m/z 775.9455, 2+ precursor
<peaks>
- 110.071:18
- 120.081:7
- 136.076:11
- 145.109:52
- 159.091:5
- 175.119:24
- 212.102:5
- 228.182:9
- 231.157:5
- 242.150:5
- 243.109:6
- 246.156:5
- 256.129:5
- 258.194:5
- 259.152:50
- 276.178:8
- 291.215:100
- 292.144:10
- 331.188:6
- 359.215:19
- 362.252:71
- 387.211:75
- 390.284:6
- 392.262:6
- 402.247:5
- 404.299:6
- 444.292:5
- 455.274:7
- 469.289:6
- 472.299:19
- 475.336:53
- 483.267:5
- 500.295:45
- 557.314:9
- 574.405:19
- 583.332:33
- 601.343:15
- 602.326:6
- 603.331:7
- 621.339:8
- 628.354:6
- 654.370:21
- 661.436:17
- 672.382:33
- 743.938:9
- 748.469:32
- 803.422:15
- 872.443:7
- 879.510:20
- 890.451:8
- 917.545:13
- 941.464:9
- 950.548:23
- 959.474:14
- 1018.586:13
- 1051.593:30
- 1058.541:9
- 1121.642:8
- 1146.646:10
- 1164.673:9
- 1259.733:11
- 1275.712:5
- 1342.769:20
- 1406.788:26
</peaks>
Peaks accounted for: 291.22: y1, 387.21: b2, 362.25: y2, 475.34: y3, 145.11: intact tag, 259.15: b1, 500.30: b3, 672.38: b5, 583.33: b4-H2O, 748.47: y6, 1051.59: y9, 950.55: y8, 654.37: b5-H2O, 879.51: y7, 574.41: y4, 472.30: a3, 359.22: a2, 661.44: y5, 601.34: b4, 803.42: b6, 959.47: b8-H2O, 1058.54: b9-H2O, 1164.67: y10, 890.45: b7, 872.44: b7-H2O, 1275.71: y11-NH3, 483.27: b3-NH3, 231.16: a1, 242.15: internal QL
Assignment: (itraq4)-NQLTAMSSVLAK(itraq4) (very high)
Modified residues: an iTRAQ 4-plex tag on the N-terminus and an iTRAQ 4-plex tag on K12
Elemental formula: C61[13C]6H119N17[15N]2O20S
Monoisotopic mass: 1549.8741 Da
Error: +1.5 ppm
Intensity explained: 72%
Backbone bonds with an ion: 11 of 11
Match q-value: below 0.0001
Protein's organism: Mus musculus
Precursor neutral mass: 1549.876 Da
Order not shown by the fragments: none

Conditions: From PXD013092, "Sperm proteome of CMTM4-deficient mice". Sampled organism(s): Mus musculus. Enzyme used for proteolysis: trypsin. Spectra from Q Exactive.